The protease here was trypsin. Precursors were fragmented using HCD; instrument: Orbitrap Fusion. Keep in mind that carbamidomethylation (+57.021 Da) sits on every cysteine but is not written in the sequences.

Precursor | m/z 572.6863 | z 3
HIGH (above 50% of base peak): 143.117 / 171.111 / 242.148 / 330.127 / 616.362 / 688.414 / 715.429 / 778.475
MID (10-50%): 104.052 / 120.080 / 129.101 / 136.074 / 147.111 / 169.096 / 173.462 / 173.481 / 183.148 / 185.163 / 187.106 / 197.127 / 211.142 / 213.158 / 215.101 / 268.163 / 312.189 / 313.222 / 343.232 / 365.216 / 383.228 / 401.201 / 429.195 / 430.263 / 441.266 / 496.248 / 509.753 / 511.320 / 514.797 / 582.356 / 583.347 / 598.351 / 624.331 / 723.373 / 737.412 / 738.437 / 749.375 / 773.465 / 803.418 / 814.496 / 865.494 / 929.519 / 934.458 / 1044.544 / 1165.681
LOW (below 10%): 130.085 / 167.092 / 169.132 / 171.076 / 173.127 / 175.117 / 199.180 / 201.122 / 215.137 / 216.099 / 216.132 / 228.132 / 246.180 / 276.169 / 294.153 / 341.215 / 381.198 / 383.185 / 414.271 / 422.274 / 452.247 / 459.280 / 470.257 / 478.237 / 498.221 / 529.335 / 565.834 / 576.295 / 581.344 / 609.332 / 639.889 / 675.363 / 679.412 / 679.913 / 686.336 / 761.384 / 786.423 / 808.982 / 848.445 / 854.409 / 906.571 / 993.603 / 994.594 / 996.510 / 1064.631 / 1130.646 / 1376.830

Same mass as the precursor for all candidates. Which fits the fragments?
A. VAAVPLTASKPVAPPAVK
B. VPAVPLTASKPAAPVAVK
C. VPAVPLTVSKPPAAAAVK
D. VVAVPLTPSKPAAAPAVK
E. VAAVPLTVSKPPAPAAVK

A, peptide VAAVPLTASKPVAPPAVK. b and y ion matches: 18 for A, 5 for B, 5 for C, 4 for D and 12 for E.

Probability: 0.99
Labelled peaks:
147.11,y1
246.18,y2
414.27,y4
511.32,y5
582.36,y6
778.48,y8
906.57,y9
993.60,y10
1064.63,y11
1165.68,y12
583.35,y12^2
639.89,y13^2
688.41,y14^2
773.47,y16^2
808.98,y17^2
171.11,b2
242.15,b3
341.22,b4
129.10,y1-H2O
130.09,y1-NH3
679.41,y14-H2O^2
143.12,a2
313.22,a4
268.16,int AVP
312.19,int PLT
365.22,int PVAP
383.23,int PLTA
470.26,int PLTAS
598.35,int PLTASK
679.91,y14-H2O^2+i